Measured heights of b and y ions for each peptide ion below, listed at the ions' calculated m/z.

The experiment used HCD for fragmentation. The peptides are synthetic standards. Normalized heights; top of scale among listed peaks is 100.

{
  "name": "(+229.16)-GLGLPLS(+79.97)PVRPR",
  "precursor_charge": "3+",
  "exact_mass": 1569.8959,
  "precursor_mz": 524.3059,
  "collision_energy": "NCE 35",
  "peakList": [[175.119, 15, "y1"], [214.640, 6, "y3(2+)"], [264.174, 1, "y4(2+)"], [272.172, 22, "y2"], [287.192, 3, "b1"], [312.701, 82, "y5(2+)"], [400.276, 7, "b2"], [428.273, 2, "y3"], [457.297, 47, "b3"], [501.268, 4, "y8(2+)"], [570.381, 100, "b4"], [624.394, 6, "y5"], [667.434, 2, "b5"], [780.518, 2, "b6"]]
}

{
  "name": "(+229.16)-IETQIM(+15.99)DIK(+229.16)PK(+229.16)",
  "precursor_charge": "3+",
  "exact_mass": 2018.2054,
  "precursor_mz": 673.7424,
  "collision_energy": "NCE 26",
  "peakList": [[343.254, 9, "b1"], [415.797, 9, "y3(2+)"], [472.339, 100, "y4(2+)"], [473.328, 27, "y2"], [701.403, 5, "b4"], [773.949, 32, "b9(2+)"], [774.465, 27, "y9(2+)"], [838.987, 9, "y10(2+)"], [1076.550, 27, "b7"]]
}

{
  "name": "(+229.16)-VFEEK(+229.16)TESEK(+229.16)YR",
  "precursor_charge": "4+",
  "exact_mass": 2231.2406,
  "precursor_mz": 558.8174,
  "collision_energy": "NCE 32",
  "peakList": [[175.119, 36, "y1"], [329.239, 12, "b1"], [348.224, 29, "y3(2+)"], [456.261, 100, "y5(2+)"], [476.307, 9, "b2"], [500.293, 32, "y8(3+)"], [543.307, 40, "y9(3+)"], [546.329, 24, "b5(2+)"], [571.306, 12, "y7(2+)"], [596.853, 15, "b6(2+)"], [605.350, 22, "b3"], [632.362, 67, "b10(3+)"], [635.344, 54, "y11(3+)"], [661.374, 93, "b7(2+)"], [686.717, 91, "b11(3+)"], [704.890, 6, "b8(2+)"], [734.392, 17, "b4"], [769.411, 42, "b9(2+)"], [952.512, 8, "y11(2+)"]]
}

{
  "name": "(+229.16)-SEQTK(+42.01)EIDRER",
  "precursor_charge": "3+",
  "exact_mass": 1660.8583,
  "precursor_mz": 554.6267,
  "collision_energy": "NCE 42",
  "peakList": [[175.119, 100, "y1"], [230.635, 82, "y3(2+)"], [288.148, 4, "y4(2+)"], [304.162, 37, "y2"], [317.202, 25, "b1"], [344.690, 16, "y5(2+)"], [409.212, 3, "y6(2+)"], [446.245, 63, "b2"], [460.263, 20, "y3"], [494.265, 4, "y7(2+)"], [544.788, 4, "y8(2+)"], [574.303, 42, "b3"], [608.818, 4, "y9(2+)"], [673.339, 7, "y10(2+)"], [675.351, 39, "b4"], [679.859, 2, "b9(2+)"], [688.374, 3, "y5"], [845.457, 6, "b5"], [974.499, 4, "b6"]]
}

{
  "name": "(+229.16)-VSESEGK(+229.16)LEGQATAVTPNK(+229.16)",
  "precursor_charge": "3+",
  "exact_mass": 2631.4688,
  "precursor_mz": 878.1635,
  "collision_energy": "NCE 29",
  "peakList": [[329.239, 25, "b1"], [376.276, 25, "y1"], [587.371, 100, "y3"], [644.879, 12, "b8(2+)"], [688.419, 50, "y4"], [709.401, 50, "b9(2+)"], [761.388, 12, "b5"], [787.488, 25, "y5"], [801.941, 50, "b11(2+)"], [837.459, 38, "b12(2+)"], [858.525, 12, "y6"], [887.983, 38, "b13(2+)"], [923.502, 50, "b14(2+)"], [959.572, 25, "y7"], [973.036, 50, "b15(2+)"], [1023.560, 50, "b16(2+)"], [1030.609, 12, "y8"], [1044.589, 12, "y16(2+)"], [1152.626, 25, "y18(2+)"], [1215.689, 25, "y10"]]
}

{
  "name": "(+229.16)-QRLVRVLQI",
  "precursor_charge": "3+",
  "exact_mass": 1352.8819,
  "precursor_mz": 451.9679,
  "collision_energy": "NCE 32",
  "peakList": [[132.102, 60, "y1"], [257.669, 90, "b2(2+)"], [260.160, 13, "y2"], [314.211, 7, "b3(2+)"], [358.229, 13, "b1"], [363.745, 17, "b4(2+)"], [420.787, 23, "y7(2+)"], [441.795, 37, "b5(2+)"], [472.313, 10, "y4"], [491.330, 17, "b6(2+)"], [498.837, 7, "y8(2+)"], [547.872, 100, "b7(2+)"], [611.901, 30, "b8(2+)"], [628.414, 10, "y5"], [727.482, 20, "y6"], [840.567, 27, "y7"]]
}

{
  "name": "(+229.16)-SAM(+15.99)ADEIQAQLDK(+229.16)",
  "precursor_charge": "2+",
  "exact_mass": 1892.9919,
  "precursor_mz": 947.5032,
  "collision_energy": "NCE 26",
  "peakList": [[317.202, 12, "b1"], [376.276, 100, "y1"], [388.239, 13, "b2"], [491.303, 19, "y2"], [535.275, 8, "b3"], [604.387, 15, "y3"], [606.312, 6, "b4"], [721.339, 24, "b5"], [732.445, 12, "y4"], [803.482, 17, "y5"], [850.381, 10, "b6"], [931.541, 17, "y6"], [963.465, 10, "b7"], [1044.625, 10, "y7"], [1091.524, 8, "b8"], [1162.561, 6, "b9"], [1173.668, 22, "y8"], [1288.695, 5, "y9"], [1290.620, 5, "b10"], [1359.732, 5, "y10"], [1403.704, 4, "b11"], [1518.731, 18, "b12"], [1577.804, 1, "y12"]]
}

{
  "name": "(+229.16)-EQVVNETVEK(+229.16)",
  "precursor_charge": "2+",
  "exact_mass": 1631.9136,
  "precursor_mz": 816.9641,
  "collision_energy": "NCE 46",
  "peakList": [[359.213, 70, "b1"], [376.276, 18, "y1"], [487.271, 100, "b2"], [505.318, 14, "y2"], [586.340, 39, "b3"], [604.387, 6, "y3"], [685.408, 14, "b4"], [705.434, 6, "y4"], [799.451, 11, "b5"], [834.477, 2, "y5"], [928.494, 6, "b6"], [948.520, 2, "y6"], [1029.541, 2, "b7"]]
}

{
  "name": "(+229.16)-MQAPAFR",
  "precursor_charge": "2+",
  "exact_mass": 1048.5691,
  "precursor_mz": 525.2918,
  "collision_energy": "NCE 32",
  "peakList": [[175.119, 100, "y1"], [322.187, 6, "y2"], [361.211, 34, "b1"], [393.224, 1, "y3"], [489.269, 41, "b2"], [490.277, 31, "y4"], [560.306, 98, "b3"], [561.314, 40, "y5"], [657.359, 8, "b4"], [689.373, 42, "y6"], [728.396, 100, "b5"], [875.465, 43, "b6"]]
}

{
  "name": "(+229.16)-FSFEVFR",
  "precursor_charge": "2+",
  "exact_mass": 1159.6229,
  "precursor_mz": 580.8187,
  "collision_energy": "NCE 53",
  "peakList": [[175.119, 100, "y1"], [322.187, 15, "y2"], [377.239, 50, "b1"], [421.256, 16, "y3"], [464.271, 87, "b2"], [550.298, 2, "y4"], [611.339, 30, "b3"], [697.367, 2, "y5"], [740.382, 21, "b4"], [784.399, 2, "y6"]]
}